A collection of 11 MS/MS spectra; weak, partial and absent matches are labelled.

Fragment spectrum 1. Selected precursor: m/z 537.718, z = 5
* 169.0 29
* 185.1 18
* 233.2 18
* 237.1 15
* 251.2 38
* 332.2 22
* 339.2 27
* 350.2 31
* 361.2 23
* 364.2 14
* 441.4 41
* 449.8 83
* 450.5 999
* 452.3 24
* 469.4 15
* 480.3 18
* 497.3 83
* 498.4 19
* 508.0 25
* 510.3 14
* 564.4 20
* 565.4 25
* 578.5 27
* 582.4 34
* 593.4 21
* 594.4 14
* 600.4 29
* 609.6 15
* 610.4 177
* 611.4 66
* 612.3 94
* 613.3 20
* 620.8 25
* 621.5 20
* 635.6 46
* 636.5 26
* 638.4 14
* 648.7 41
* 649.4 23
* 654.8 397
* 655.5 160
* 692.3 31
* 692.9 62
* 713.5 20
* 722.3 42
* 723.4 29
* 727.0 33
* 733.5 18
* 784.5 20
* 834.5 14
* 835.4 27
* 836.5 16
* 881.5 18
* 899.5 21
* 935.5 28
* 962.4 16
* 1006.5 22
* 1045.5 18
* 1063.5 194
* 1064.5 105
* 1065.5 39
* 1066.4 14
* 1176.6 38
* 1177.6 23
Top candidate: K[+8.0142]NVFIIGATNR[+10.0083]PDIIDPAILR[+10.0083]PGR[+10.0083] - 0.99
PTMs: a heavy SILAC label on K1, a heavy SILAC label on R11, a heavy SILAC label on R21 and a heavy SILAC label on R24
Elemental formula: C95[13C]24H200N22[15N]14O32
Calculated monoisotopic mass: 2683.5519 Da
Explained intensity: 59%
From protein: Transitional endoplasmic reticulum ATPase (VCP, P55072)
Position in protein: 615-638
Marked peaks:
b2: 251.2
b3-H2O: 332.2
y3: 339.2
b3: 350.2
y8 2+: 450.5
b4: 497.3
b4 isotope: 498.4
y9 2+: 508.0
a5: 582.4
b5-NH3: 593.4
y5-H2O: 600.4
b5: 610.4
b5 isotope: 611.4
y16 3+: 612.3
y18 3+: 654.8
y6-H2O: 713.5
y13 2+: 727.0
y8: 899.5
b9-NH3: 935.5

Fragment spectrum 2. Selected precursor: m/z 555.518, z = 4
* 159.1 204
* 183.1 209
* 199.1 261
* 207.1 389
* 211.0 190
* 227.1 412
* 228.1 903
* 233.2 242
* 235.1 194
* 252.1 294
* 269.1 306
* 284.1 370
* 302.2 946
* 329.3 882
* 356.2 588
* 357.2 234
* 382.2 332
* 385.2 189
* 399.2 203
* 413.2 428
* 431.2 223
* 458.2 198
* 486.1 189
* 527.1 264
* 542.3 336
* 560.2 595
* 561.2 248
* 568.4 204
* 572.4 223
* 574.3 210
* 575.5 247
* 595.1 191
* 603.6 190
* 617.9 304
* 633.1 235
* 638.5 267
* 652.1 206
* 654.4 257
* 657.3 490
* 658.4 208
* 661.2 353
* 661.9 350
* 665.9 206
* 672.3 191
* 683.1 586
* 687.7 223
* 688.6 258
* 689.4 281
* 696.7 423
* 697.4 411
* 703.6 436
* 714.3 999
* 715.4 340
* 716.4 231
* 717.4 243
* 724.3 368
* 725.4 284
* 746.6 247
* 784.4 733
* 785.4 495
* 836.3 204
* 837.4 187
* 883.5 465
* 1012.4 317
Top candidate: ASFNHFDK[+8.0142]DHGGALGPEEFK[+8.0142] - 0.99
PTMs: a heavy SILAC label on K8 and a heavy SILAC label on K20
Elemental formula: C87[13C]12H139N23[15N]4O31
Calculated monoisotopic mass: 2218.0414 Da
Explained intensity: 33%
From protein: Alpha-actinin-4 (ACTN4, O43707)
Position in protein: 772-791
Marked peaks:
b2: 159.1
y2-H2O: 284.1
y2: 302.2
y5 2+: 329.3
y3: 431.2
y4: 560.2
y4 isotope: 561.2
y11 2+: 575.5
y12 2+ or b11 2+: 633.1
y5: 657.3
y5 isotope: 658.4
b12 2+: 661.2
y18 3+ or b13-H2O 2+: 687.7
b13 2+: 696.7
y6: 714.3
y6 isotope: 715.4
y10: 1012.4

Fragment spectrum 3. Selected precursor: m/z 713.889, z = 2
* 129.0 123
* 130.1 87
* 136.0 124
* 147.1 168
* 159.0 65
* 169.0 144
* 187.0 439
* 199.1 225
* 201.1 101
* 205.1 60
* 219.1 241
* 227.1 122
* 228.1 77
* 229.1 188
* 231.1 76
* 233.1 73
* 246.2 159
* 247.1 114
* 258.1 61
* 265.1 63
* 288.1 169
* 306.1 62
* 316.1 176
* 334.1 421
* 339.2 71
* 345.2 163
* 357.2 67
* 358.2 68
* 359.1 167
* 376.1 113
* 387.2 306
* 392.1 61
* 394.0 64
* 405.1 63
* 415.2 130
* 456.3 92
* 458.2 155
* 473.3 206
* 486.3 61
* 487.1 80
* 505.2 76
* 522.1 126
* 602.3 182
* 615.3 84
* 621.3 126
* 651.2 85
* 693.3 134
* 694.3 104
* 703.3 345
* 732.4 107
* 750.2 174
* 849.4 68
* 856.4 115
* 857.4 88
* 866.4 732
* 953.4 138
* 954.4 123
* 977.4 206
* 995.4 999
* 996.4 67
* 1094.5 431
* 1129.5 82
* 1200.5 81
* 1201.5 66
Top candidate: unassigned

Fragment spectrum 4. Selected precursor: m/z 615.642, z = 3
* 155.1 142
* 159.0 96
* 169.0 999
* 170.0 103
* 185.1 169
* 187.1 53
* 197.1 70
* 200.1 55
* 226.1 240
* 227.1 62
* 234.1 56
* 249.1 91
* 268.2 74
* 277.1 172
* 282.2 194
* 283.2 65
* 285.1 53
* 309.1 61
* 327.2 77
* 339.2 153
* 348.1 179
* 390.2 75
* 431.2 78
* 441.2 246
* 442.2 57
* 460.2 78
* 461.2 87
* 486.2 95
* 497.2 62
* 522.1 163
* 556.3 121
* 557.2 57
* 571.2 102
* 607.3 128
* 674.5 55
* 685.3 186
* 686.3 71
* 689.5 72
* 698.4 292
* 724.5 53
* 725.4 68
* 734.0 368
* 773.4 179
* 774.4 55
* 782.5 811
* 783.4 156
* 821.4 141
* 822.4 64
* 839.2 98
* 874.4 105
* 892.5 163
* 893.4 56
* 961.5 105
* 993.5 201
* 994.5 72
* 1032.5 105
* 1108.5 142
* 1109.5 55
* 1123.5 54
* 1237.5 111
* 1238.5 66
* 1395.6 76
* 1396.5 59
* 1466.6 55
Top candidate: PALPAGTEDTAK[+8.0142]EDAANR[+10.0083] - 0.99
PTMs: a heavy SILAC label on K12 and a heavy SILAC label on R18
Elemental formula: C63[13C]12H123N17[15N]6O30
Calculated monoisotopic mass: 1843.9031 Da
Explained intensity: 64%
From protein: Gelsolin (GSN, P06396)
Position in protein: 278-295
Marked peaks:
b2: 169.0
y1: 185.1
b3: 282.2
y4: 441.2
y4 isotope: 442.2
y9 2+: 497.2
y15 3+: 522.1
y5: 556.3
y5 isotope: 557.2
y6: 685.3
y6 isotope: 686.3
y13-H2O 2+: 689.5
y13 2+: 698.4
y14 2+: 734.0
y15-H2O 2+: 773.4
y15 2+: 782.5
y7: 821.4
y7 isotope: 822.4
y16 2+: 839.2
y17 2+ or y8-H2O: 874.4
y8: 892.5
y8 isotope: 893.4
y9: 993.5
y9 isotope: 994.5
y10: 1108.5
y10 isotope: 1109.5
y11: 1237.5
y11 isotope: 1238.5
y13: 1395.6
y13 isotope: 1396.5
y14: 1466.6

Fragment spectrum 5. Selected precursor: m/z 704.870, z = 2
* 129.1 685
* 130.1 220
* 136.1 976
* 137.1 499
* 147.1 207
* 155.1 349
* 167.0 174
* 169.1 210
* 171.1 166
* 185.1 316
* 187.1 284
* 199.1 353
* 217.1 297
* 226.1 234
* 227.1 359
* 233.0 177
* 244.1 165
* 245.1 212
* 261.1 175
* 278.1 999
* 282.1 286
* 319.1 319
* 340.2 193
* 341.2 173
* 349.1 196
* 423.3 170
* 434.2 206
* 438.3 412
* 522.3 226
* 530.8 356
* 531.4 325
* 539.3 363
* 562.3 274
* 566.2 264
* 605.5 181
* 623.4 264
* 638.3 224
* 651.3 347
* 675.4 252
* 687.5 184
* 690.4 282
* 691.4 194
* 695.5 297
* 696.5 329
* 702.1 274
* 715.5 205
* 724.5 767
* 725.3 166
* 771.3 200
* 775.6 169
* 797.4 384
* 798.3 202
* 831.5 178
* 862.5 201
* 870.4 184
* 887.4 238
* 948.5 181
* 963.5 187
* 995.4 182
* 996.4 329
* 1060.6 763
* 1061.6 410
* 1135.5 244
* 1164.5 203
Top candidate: YNAPTSHVTPSVK[+8.0142] - 0.99
PTMs: a heavy SILAC label on K13
Elemental formula: C56[13C]6H97N15[15N]2O20
Calculated monoisotopic mass: 1407.7238 Da
Explained intensity: 32%
From protein: C-Jun-amino-terminal kinase-interacting protein 4 (SPAG9, O60271)
Position in protein: 578-590
Marked peaks:
y1: 155.1
b2-NH3: 261.1
b2: 278.1
y3: 341.2
b3: 349.1
y4: 438.3
y5-NH3: 522.3
y10 2+: 530.8
y5: 539.3
y11 2+: 566.2
y12 2+: 623.4
y6: 638.3
b7: 771.3
y7: 775.6
y8: 862.5
b8: 870.4
y9: 963.5
y10: 1060.6
y10 isotope: 1061.6

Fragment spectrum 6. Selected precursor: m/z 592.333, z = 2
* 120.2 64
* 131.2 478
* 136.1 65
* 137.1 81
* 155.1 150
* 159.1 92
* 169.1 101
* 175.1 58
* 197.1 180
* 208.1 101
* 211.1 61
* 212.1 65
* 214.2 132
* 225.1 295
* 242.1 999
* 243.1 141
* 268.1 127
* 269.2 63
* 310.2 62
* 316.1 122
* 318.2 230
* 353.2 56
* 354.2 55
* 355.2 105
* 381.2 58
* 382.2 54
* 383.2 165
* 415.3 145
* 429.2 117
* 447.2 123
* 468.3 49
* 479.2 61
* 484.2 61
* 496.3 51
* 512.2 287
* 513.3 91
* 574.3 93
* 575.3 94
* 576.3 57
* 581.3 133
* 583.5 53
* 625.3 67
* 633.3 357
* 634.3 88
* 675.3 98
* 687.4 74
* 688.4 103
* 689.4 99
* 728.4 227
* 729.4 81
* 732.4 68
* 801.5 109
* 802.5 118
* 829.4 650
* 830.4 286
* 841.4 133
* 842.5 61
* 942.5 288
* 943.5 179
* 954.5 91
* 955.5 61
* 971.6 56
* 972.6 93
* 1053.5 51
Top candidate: LQLPVWEYK[+8.0142] - 0.99
PTMs: a heavy SILAC label on K9
Elemental formula: C52[13C]6H86N10[15N]2O14
Calculated monoisotopic mass: 1182.6528 Da
Explained intensity: 51%
From protein: ATP-dependent RNA helicase DHX15 (DHX15, O43143)
Position in protein: 135-143
Marked peaks:
Imm-Y: 136.1
y1-H2O: 137.1
y1: 155.1
Imm-W: 159.1
a2: 214.2
b2-NH3: 225.1
b2: 242.1
y2: 318.2
b3: 355.2
y6 2+: 415.3
y3-H2O: 429.2
y3: 447.2
p-H2O 2+: 583.5
y4: 633.3
y4 isotope: 634.3
y5: 732.4
y6: 829.4
y6 isotope: 830.4
y7: 942.5
y7 isotope: 943.5
y8-NH3: 1053.5

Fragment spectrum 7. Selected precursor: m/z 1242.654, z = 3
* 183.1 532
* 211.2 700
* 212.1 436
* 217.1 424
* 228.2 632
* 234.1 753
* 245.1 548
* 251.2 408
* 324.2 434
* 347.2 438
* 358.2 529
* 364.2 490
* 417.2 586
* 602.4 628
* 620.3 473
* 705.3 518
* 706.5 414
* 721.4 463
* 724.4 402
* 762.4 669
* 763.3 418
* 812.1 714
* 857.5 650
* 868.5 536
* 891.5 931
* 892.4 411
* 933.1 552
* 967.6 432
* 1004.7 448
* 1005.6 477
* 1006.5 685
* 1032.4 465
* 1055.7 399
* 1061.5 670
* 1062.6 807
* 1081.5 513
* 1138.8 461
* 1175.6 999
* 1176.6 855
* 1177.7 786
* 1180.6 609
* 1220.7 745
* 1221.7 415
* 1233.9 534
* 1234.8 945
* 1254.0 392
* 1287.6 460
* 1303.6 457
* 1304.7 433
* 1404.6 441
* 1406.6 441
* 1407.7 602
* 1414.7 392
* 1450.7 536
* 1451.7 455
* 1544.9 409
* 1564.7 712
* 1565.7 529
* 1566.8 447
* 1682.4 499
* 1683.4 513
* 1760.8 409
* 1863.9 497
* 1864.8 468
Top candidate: LNK[+8.0142]PFLFDTK[+8.0142]PLIVQYEVNFQNGIEC[+57.0215]GGAYVK[+8.0142] - 0.99
PTMs: a heavy SILAC label on K3, a heavy SILAC label on K10, carbamidomethylation on C26 and a heavy SILAC label on K32
Elemental formula: C154[13C]18H261N35[15N]6O48S
Calculated monoisotopic mass: 3724.9389 Da
Explained intensity: 46%
From protein: Calnexin (CANX, P27824)
Position in protein: 135-166
Marked peaks:
b2-NH3: 211.2
b2: 228.2
b3: 364.2
y3: 417.2
y6: 602.4
b6: 721.4
y7: 762.4
y7 isotope: 763.3
b7: 868.5
y8: 891.5
y8 isotope: 892.4
b16 2+: 967.6
y9: 1004.7
b17 2+: 1032.4
y10: 1061.5
b18 2+: 1081.5
b19 2+: 1138.8
y11: 1175.6
y11 isotope: 1176.6
b10: 1220.7
b10 isotope: 1221.7
y22 2+: 1254.0
y12: 1303.6
y12 isotope: 1304.7
y13: 1450.7
y13 isotope: 1451.7
y14: 1564.7
y14 isotope: 1565.7

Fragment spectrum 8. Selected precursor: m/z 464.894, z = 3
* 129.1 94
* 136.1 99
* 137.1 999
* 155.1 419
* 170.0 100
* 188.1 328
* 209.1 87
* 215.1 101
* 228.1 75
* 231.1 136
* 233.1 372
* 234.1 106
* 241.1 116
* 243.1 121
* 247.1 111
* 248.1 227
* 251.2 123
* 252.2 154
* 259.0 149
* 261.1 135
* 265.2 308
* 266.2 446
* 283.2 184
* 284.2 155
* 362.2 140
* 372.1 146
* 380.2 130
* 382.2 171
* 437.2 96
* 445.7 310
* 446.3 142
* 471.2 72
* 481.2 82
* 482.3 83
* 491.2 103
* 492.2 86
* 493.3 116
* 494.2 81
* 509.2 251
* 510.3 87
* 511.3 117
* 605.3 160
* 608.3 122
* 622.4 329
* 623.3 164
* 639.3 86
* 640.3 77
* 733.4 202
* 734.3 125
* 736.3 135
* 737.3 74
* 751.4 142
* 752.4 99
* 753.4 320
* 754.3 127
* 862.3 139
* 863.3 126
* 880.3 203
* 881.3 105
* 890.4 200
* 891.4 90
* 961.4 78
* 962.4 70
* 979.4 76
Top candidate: MEELHNQEVQK[+8.0142] - 0.98
PTMs: a heavy SILAC label on K11
Elemental formula: C51[13C]6H93N15[15N]2O21S
Calculated monoisotopic mass: 1391.6595 Da
Explained intensity: 44%
From protein: Non-POU domain-containing octamer-binding protein (NONO, Q15233)
Position in protein: 326-336
Marked peaks:
y1-H2O: 137.1
y1: 155.1
a2: 233.1
b2: 261.1
y2-H2O: 265.2
y2-NH3: 266.2
y2: 283.2
a3: 362.2
b3-H2O: 372.1
y3: 382.2
y7 2+: 445.7
y8-H2O 2+ or y4-H2O: 493.3
y4: 511.3
y5: 639.3
y6-NH3 or b6-H2O: 736.3
y6: 753.4
y7: 890.4
y7 isotope: 891.4

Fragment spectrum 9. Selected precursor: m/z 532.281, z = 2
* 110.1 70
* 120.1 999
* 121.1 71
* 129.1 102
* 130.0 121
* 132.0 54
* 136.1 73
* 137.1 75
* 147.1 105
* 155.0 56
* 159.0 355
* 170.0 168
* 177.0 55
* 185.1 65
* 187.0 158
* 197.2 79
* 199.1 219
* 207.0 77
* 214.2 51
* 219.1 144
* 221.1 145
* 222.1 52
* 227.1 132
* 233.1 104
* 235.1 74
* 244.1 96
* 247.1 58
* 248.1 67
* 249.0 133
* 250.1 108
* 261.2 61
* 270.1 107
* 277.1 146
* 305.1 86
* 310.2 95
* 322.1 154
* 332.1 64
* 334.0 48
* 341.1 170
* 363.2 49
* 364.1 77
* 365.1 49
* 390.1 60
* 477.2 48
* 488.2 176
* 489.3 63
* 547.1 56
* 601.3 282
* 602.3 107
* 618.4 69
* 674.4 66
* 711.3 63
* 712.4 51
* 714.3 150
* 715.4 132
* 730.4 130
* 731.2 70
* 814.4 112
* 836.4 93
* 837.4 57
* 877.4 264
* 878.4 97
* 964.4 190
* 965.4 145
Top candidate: VSFELFADK[+8.0142] - 0.99
PTMs: a heavy SILAC label on K9
Elemental formula: C44[13C]6H74N8[15N]2O15
Calculated monoisotopic mass: 1062.5477 Da
Explained intensity: 46%
From protein: Peptidyl-prolyl cis-trans isomerase A (PPIA, P62937)
Position in protein: 20-28
Marked peaks:
Imm-F: 120.1
y1-H2O: 137.1
y1: 155.0
a2: 159.0
b2: 187.0
y2: 270.1
b3: 334.0
y3: 341.1
y4: 488.2
y4 isotope: 489.3
y5: 601.3
y5 isotope: 602.3
y6: 730.4
y6 isotope: 731.2
y7: 877.4
y7 isotope: 878.4
y8: 964.4
y8 isotope: 965.4

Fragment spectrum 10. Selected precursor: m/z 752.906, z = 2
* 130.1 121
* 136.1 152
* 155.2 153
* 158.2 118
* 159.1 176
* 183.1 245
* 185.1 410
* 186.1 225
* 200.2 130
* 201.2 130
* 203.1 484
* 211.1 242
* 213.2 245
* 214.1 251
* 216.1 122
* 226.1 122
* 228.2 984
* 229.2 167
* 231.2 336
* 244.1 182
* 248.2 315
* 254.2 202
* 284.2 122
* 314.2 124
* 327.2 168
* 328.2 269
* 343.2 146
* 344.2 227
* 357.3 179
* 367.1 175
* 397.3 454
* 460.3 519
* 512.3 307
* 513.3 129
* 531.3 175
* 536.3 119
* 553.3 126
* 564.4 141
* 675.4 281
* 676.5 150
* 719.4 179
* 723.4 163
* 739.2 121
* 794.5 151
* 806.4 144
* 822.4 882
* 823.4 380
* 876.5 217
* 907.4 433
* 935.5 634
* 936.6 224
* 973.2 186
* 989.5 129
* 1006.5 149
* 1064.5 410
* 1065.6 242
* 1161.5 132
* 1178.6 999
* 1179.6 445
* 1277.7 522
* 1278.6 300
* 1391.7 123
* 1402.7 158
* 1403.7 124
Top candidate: INVNEIFYDLVR[+10.0083] - 0.99
PTMs: a heavy SILAC label on R12
Elemental formula: C63[13C]6H107N13[15N]4O20
Calculated monoisotopic mass: 1503.7961 Da
Explained intensity: 53%
Marked peaks:
Imm-Y: 136.1
y1: 185.1
a2: 200.2
b2-NH3: 211.1
b2: 228.2
y2: 284.2
b3: 327.2
y3: 397.3
y4: 512.3
y4 isotope: 513.3
b5-NH3: 553.3
y5: 675.4
y5 isotope: 676.5
y6: 822.4
y6 isotope: 823.4
y7: 935.5
y7 isotope: 936.6
y8: 1064.5
y8 isotope: 1065.6
y9: 1178.6
y9 isotope: 1179.6
y10: 1277.7
y10 isotope: 1278.6
y11: 1391.7

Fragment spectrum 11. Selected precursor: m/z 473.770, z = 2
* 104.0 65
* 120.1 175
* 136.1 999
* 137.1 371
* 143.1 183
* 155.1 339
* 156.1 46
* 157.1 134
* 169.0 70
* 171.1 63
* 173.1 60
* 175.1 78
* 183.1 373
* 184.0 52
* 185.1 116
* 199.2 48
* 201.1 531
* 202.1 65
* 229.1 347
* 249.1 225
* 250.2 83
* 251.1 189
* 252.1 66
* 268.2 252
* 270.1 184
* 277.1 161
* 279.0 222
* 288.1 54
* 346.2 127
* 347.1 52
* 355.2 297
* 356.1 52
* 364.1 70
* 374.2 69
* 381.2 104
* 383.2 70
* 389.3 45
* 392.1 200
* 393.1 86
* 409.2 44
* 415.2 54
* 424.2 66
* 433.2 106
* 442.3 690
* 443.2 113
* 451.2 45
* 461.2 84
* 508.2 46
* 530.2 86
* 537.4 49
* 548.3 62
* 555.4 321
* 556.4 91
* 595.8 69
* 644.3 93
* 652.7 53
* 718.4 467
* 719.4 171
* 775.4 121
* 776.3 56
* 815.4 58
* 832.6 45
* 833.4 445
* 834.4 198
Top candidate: LDYLSSLK[+8.0142] - 0.99
PTMs: a heavy SILAC label on K8
Elemental formula: C37[13C]6H71N7[15N]2O14
Calculated monoisotopic mass: 945.5262 Da
Explained intensity: 58%
From protein: Amino acid transporter heavy chain SLC3A2 (SLC3A2, P08195)
Position in protein: 248-255
Marked peaks:
Imm-Y: 136.1
y1: 155.1
a2: 201.1
b2: 229.1
y2-NH3: 251.1
y2: 268.2
y3: 355.2
y3 isotope: 356.1
a3: 364.1
b3-H2O: 374.2
b3: 392.1
y4-H2O: 424.2
y4: 442.3
y4 isotope: 443.2
y5-H2O: 537.4
y5: 555.4
y5 isotope: 556.4
y6: 718.4
y6 isotope: 719.4
y7-H2O: 815.4
y7: 833.4
y7 isotope: 834.4

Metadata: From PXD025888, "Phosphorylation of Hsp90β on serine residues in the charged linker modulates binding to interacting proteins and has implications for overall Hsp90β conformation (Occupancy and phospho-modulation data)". The sample was obtained from Homo sapiens. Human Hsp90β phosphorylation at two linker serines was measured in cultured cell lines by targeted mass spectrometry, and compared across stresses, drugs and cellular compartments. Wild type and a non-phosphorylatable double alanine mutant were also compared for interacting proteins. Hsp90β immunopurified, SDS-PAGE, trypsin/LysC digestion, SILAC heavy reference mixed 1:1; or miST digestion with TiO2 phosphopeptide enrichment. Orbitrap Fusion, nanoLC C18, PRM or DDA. Instrument used: Orbitrap Fusion. Expect fragment mass errors of up to 0.5 m/z.